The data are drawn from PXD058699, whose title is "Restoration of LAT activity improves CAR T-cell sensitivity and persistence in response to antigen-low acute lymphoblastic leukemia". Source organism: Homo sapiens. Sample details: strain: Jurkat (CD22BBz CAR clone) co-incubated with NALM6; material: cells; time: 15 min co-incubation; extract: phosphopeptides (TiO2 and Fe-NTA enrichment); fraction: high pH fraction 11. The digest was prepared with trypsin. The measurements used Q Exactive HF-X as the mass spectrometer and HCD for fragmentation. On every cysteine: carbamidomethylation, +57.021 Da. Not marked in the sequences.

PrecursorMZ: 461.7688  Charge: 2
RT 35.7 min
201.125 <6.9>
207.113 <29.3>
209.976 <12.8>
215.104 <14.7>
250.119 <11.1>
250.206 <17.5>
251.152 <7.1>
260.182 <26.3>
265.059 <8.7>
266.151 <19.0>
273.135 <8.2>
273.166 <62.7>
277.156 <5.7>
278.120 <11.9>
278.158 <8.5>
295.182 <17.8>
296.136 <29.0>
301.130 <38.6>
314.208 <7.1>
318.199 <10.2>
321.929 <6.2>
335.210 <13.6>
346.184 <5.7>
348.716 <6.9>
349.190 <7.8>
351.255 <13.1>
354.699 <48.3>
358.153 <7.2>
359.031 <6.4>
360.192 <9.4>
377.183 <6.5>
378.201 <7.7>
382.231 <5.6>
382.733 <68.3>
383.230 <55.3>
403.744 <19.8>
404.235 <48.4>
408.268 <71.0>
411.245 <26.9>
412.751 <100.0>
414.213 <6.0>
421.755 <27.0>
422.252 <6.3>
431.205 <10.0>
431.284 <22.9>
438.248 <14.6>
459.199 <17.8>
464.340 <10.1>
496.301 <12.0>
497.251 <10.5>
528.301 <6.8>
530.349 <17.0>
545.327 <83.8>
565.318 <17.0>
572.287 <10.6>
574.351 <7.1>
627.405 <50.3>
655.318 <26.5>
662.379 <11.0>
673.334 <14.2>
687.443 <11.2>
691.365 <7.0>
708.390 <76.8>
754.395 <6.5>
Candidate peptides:
  TGHYLTVK(+4) - firm, 99%
Mods: a SILAC label on K8 | Elemental formula: C42H63[2H]4N11O12 | Calculated monoisotopic mass: 921.5222 Da | Explained intensity: 26% | Bond coverage: 6 of 7 | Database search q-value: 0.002 | Source protein: ATP-dependent RNA helicase DHX15 (DHX15, O43143) | Residues: 707-714 | Organism: Homo sapiens
Peak assignments: y2 at 250.21, b3-H2O at 278.12, b3 at 296.14, y5(2+) at 314.21, y3 at 351.26, int GHY at 358.15, int YLT-H2O at 360.19, int YLT at 378.20, y6(2+) at 382.73, y7(2+) at 411.25, int HYL at 414.21, a4 at 431.21, b4 at 459.20, y4 at 464.34, b5 at 572.29, y5 at 627.41, b6-H2O at 655.32, b6 at 673.33, b7-H2O at 754.40